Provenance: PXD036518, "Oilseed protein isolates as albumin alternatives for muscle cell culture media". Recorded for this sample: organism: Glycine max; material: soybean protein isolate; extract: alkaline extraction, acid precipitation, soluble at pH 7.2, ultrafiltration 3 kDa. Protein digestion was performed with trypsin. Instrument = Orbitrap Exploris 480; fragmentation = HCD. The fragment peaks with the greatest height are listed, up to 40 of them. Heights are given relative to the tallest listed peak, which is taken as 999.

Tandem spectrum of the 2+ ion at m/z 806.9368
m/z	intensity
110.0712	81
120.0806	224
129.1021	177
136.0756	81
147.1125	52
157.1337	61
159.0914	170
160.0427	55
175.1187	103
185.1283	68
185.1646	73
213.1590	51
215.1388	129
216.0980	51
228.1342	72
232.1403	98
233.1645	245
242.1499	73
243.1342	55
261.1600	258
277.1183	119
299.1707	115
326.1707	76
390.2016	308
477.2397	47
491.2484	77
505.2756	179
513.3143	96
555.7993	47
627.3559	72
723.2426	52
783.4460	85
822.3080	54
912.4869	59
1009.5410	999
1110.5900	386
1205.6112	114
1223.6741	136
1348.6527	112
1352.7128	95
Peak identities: 175.1187 y1 +R; 513.3143 y4 +PQL; 627.3559 y5 +N; 783.4460 y6 +K(+27.99); 912.4869 y7 +E; 1009.5410 y8 +P; 505.2756 y8^2+; 1110.5900 y9 +T; 555.7993 y9^2+; 1223.6741 y10 +I; 1352.7128 y11 +E; 261.1600 b2 +LF; 390.2016 b3 +E; 233.1645 a2; 215.1388 int(IT); 242.1499 int(QL); 243.1342 int(EI); 277.1183 int(FE); 491.2484 int(FEIT); 120.0806 immonium F
Proposed sequence: LFEITPEK(+27.99)NPQLR - probable, 90%
Modified residues: formylation on K8 | Theoretical neutral mass: 1611.8621 Da | Backbone bonds with an ion: 9 of 12 | Observed mass: 1611.859 Da